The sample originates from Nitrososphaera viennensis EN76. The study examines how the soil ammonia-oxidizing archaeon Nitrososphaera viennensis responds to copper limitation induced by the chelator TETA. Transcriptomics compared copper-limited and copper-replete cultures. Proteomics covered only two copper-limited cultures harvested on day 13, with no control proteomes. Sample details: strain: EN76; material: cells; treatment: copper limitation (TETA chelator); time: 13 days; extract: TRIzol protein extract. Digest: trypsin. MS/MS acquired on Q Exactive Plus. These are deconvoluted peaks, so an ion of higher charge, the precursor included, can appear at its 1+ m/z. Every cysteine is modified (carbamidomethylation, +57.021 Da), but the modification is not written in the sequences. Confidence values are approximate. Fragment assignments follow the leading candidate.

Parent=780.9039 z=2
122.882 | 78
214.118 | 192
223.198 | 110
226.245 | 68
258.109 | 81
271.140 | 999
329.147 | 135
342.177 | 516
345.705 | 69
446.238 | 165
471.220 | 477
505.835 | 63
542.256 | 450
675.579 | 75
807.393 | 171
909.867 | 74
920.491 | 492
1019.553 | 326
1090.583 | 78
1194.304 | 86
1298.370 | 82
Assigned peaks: y4 (446.238) | y7 +DFV (807.393) | y8 +I (920.491) | y9 +V (1019.553) | y10 +A (1090.583) | b2 +[+43.0058]-GL (214.118) | b3 +G (271.140) | b4 +A (342.177) | b5 +E (471.220) | b6 +A (542.256) | int(GAE) (258.109) | int(GAEA) (329.147)
Candidate peptides:
- [+43.0058]-GLGAEAVIDFVNNAK | 0.90
Explained intensity: 85%
Backbone bonds with an ion: 8 of 14
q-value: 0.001
From protein: NAD-dependent alcohol dehydrogenase (adh2, A0A060HK42)
Stretches of unproven order: G1-L2, D9-V11, N12-K15